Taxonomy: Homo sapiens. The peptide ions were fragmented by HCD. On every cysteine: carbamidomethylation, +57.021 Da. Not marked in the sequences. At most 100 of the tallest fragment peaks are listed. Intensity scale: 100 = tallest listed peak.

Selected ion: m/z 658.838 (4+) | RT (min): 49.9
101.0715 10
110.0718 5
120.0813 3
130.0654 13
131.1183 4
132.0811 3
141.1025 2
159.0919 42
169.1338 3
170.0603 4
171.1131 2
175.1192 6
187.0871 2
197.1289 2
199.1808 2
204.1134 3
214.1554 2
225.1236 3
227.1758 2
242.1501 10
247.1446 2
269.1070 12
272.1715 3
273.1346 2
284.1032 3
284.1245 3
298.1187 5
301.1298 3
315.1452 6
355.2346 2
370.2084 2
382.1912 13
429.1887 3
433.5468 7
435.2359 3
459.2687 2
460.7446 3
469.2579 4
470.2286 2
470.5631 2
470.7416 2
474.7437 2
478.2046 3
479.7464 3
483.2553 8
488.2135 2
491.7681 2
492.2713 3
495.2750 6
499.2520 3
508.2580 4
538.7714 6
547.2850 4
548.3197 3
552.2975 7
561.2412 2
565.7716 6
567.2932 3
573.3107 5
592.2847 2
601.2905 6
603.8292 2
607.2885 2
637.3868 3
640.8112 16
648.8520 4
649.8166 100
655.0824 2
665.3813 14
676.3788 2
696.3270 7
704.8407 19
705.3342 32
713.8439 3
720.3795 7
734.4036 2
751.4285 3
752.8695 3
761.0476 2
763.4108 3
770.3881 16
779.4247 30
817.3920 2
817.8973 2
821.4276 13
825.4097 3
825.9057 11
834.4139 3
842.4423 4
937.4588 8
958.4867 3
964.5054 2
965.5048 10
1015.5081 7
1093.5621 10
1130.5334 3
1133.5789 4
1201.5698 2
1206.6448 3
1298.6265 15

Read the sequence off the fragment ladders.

Precursor neutral mass is 2631.323 Da (m/z 658.838, charge state 4+).

Starting from water plus a proton (19.018), the y series reads from the C-terminus:
y1 175.1192: +156.1014 = R
y? 459.2687: +284.1495 = tentatively Q + R, order unknown
y? 573.3107: +114.0420 = N
y? 720.3795: +147.0688 = F
y? 821.4276: +101.0481 = T
y? 958.4867: +137.0591 = H
y? 1015.5081: +57.0214 = G
y? 1130.5334: +115.0253 = D
y? 1201.5698: +71.0364 = A
y? 1298.6265: +97.0567 = P
Last y -> MH+ (whole peptide): 1333.70 = a gap, not read here

b ladder, starting at 1.007 for a proton, read from the N-terminus:
b2 269.1070: +268.0997 = tentatively H + M, order unknown
b3 382.1912: +113.0842 = L/I
b4 495.2750: +113.0838 = L/I
b5 552.2975: +57.0225 = G
b6 665.3813: +113.0838 = L/I
b7 779.4247: +114.0434 = N
b8 965.5048: +186.0801 = W
b9 1093.5621: +128.0573 = Q
b10 1206.6448: +113.0827 = L/I

Between the cleavages of b 1206.6448 and y 1298.6265, by the precursor mass: 128.07 = Q

Sequence with mass gaps: <268.0997>LLGLNWQLQPADGHTFN<284.1495>R. Each L may be isoleucine.

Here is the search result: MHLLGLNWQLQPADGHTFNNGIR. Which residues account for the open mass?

- MH: calculated 268.099, observed 268.0997
- NGI: calculated 284.148, observed 284.1495
The whole peptide comes to 2631.313 Da, against 2631.323 measured.

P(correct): 0.99
Peak identities:
m/z 101.0715: Imm-Q
m/z 110.0718: Imm-H
m/z 120.0813: Imm-F
m/z 159.0919: Imm-W
m/z 171.1131: int LG
m/z 175.1192: y1
m/z 199.1808: int LL-28
m/z 214.1554: int QL-28
m/z 227.1758: int LL
m/z 242.1501: int QL
m/z 269.1070: b2
m/z 273.1346: int NW-28
m/z 284.1245: int PAD
m/z 301.1298: int NW
m/z 315.1452: int WQ
m/z 370.2084: int QLQ
m/z 382.1912: b3
m/z 429.1887: int NWQ
m/z 433.5468: y12^3+
m/z 459.2687: y4
m/z 470.7416: y8-18^2+
m/z 474.7437: b8-17^2+
m/z 478.2046: int PADGH
m/z 479.7464: y8^2+
m/z 483.2553: b8^2+
m/z 495.2750: b4
m/z 499.2520: y9-18^2+
m/z 508.2580: y9^2+
m/z 538.7714: b9-17^2+
m/z 547.2850: b9^2+
m/z 552.2975: b5
m/z 565.7716: y10^2+
m/z 573.3107: y5
m/z 592.2847: y11-18^2+
m/z 601.2905: y11^2+
m/z 603.8292: b10^2+
m/z 637.3868: a6
m/z 640.8112: y12-18^2+
m/z 649.8166: y12^2+
m/z 665.3813: b6
m/z 704.8407: y13-18^2+
m/z 705.3342: y13-17^2+
m/z 713.8439: y13^2+
m/z 720.3795: y6
m/z 751.4285: a7
m/z 770.3881: y14^2+
m/z 779.4247: b7
m/z 821.4276: y7
m/z 825.4097: y15-18^2+
m/z 825.9057: y15-17^2+
m/z 834.4139: y15^2+
m/z 958.4867: y8
m/z 965.5048: b8
m/z 1015.5081: y9
m/z 1093.5621: b9
m/z 1130.5334: y10
m/z 1201.5698: y11
m/z 1206.6448: b10
m/z 1298.6265: y12